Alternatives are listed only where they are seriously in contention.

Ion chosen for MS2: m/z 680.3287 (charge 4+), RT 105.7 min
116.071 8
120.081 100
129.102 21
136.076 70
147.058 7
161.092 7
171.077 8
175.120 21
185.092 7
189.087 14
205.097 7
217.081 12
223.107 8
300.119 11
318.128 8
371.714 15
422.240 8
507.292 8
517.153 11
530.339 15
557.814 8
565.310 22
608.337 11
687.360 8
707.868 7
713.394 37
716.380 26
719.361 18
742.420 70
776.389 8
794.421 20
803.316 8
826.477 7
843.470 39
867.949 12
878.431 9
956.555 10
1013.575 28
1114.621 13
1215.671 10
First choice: STEEC[+71.0371]LSYFGVSETTGLTPDQVKR (prob. 0.70)
Observed mass: 2717.286 Da
Fragment matches: {"120.081": "immonium F", "742.420": "y6", "136.076": "immonium Y", "843.470": "y7", "1013.575": "y9", "716.380": "y13++", "175.120": "y1", "794.421": "y15++", "530.339": "y4", "371.714": "y6++", "189.087": "b2", "1114.621": "y10", "867.949": "y16++", "217.081": "int(SE)", "608.337": "y11++", "300.119": "b3-H2O", "1215.671": "y11", "956.555": "y8", "803.316": "b7-H2O", "422.240": "y7++", "171.077": "b2-H2O", "507.292": "y9++", "557.814": "y10++", "318.128": "b3", "205.097": "int(FG)", "161.092": "a2", "707.868": "y13-NH3++"}

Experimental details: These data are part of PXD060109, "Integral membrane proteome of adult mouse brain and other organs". Sample organism: Mus musculus. The sample: genotype: wild type; material: skeletal muscle; extract: integral membrane fraction (carbonate-extracted); time: adult. Proteolytic enzyme: trypsin.